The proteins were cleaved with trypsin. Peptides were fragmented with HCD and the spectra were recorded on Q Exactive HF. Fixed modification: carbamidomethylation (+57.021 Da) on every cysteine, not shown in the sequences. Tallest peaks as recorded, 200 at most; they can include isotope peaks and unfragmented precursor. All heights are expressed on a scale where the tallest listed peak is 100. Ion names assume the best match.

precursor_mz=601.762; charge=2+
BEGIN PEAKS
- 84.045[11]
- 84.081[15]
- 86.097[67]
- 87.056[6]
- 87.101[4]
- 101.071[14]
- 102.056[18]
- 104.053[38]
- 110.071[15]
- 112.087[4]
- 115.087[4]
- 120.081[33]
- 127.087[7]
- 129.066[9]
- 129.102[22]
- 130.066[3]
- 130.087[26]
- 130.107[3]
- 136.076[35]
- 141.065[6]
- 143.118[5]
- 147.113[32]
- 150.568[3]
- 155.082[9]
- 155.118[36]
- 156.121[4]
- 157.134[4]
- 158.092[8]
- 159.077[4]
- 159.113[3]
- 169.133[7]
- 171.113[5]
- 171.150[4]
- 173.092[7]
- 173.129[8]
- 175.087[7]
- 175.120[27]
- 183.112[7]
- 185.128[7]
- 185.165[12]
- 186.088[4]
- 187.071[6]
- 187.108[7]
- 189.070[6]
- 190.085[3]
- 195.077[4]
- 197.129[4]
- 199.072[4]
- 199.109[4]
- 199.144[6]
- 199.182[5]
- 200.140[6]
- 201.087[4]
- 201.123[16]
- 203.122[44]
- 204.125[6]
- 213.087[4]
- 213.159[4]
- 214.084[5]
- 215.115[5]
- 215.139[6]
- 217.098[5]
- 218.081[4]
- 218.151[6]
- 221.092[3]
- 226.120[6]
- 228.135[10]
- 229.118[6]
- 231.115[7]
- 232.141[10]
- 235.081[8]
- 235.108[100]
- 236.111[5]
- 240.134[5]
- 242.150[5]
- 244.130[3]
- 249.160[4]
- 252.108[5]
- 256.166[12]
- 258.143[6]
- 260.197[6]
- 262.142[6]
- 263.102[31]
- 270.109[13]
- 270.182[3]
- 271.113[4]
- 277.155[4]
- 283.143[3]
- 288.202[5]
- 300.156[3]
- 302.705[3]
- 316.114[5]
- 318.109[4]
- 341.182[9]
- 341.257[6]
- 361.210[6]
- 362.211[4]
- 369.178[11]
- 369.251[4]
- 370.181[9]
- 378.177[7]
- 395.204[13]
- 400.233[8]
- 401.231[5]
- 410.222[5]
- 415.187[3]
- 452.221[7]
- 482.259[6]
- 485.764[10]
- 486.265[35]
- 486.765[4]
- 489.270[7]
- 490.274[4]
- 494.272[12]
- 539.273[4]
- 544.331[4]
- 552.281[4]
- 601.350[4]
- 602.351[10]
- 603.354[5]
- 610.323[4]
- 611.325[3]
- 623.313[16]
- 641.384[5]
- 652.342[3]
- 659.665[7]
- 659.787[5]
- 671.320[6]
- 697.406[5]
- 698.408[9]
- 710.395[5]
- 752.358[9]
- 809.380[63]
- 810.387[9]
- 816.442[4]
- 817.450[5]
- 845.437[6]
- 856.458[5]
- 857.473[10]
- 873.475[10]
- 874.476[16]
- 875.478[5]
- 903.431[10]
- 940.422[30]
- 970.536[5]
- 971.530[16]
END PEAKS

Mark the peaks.
immonium E-H2O at 84.045; immonium E at 102.056; immonium M at 104.053; immonium R-NH3 at 112.087; immonium F at 120.081; immonium Y at 136.076; y(1)-NH3 at 158.092; y(1) at 175.120; y(2)-NH3 at 215.115; y(2) at 232.141; a(2) at 235.108; a(2) M+1 at 236.111; b(2) at 263.102; GEE internal at 316.114; MGE internal at 318.109; y(3)-NH3 at 378.177; y(3) at 395.204; y(4) at 494.272; y(5) at 623.313; y(6) at 752.358; y(7) at 809.380; y(7) M+1 at 810.387; y(8) at 940.422

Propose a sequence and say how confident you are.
{"DFMGEEVYGR": "firm"}
Probable second peptide in the scan: VMPGDVIQVDK (2+), giving y(1) at 147.113; b(2) at 231.115; y(2) at 262.142; y(3) at 361.210; y(4) at 489.270; y(5) at 602.351; y(7) at 816.442